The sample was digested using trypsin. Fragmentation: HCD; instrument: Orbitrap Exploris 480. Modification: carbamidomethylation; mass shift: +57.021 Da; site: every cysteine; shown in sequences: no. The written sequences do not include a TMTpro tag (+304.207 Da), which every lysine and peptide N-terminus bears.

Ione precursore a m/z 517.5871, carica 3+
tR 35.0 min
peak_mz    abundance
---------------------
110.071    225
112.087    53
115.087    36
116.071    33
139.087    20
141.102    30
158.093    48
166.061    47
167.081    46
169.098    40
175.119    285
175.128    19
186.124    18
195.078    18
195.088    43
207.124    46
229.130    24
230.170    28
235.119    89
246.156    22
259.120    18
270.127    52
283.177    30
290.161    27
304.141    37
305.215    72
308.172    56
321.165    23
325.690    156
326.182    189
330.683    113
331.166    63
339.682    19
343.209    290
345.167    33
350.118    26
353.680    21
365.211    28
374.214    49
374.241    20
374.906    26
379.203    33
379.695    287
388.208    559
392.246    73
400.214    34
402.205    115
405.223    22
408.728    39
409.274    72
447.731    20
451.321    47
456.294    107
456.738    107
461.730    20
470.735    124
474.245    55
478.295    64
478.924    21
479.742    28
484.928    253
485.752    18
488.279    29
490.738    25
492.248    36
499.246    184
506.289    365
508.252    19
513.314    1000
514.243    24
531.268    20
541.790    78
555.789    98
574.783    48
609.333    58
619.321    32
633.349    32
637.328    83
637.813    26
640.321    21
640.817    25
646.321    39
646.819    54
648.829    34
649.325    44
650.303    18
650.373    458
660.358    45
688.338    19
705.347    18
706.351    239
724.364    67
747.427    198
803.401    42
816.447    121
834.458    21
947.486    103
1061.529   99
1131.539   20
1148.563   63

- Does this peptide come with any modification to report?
  Yes, it bears phosphorylation on S4.

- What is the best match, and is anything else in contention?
  SNMS[Phospho]PHGLPAR
Confidence: 99%

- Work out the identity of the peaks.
  y1 = 175.119 | y2 = 246.156 | y3 = 343.209 | y4 = 456.294 | y5 = 513.314 | y6 = 650.373 | y6^2 = 325.690 | y7 = 747.427 | y7^2 = 374.214 | b1 = 392.246 | b2 = 506.289 | b3 = 637.328 | y1-NH3 = 158.093 | y2-NH3 = 229.130 | y3-NH3 = 326.182 | y6-NH3 = 633.349 | y8-H3PO4 = 816.447 | y8-H3PO4^2 = 408.728 | y9-H3PO4 = 947.486 | y9-H3PO4^2 = 474.245 | y10-H3PO4 = 1061.529 | y10-H3PO4^2 = 531.268 | b2-H2O = 488.279 | b3-H2O = 619.321 | b4-H3PO4 = 706.351 | b5-H3PO4 = 803.401 | b6-H3PO4^2 = 470.735 | b7-H3PO4^2 = 499.246 | b8-H3PO4^2 = 555.789 | a2 = 478.295 | a3 = 609.333 | prec-H3PO4^3 = 484.928 | int. PA-CO = 141.102 | int. PA = 169.098 | int. HG = 195.088 | int. PH-CO = 207.124 | int. PH = 235.119 | int. HGL = 308.172 | int. PHGL = 405.223 | imm H = 110.071 | imm R-NH3 = 112.087 | intact tag = 305.215

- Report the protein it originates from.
  Metastasis-associated protein MTA1 (MTA1, Q13330), residues 446 to 456.

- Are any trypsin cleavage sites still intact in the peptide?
  None.

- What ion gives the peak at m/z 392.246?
  That's b1 at m/z 392.246, in other words the first residue (S), charge 1+.

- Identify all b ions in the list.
  b1, b2 and b3.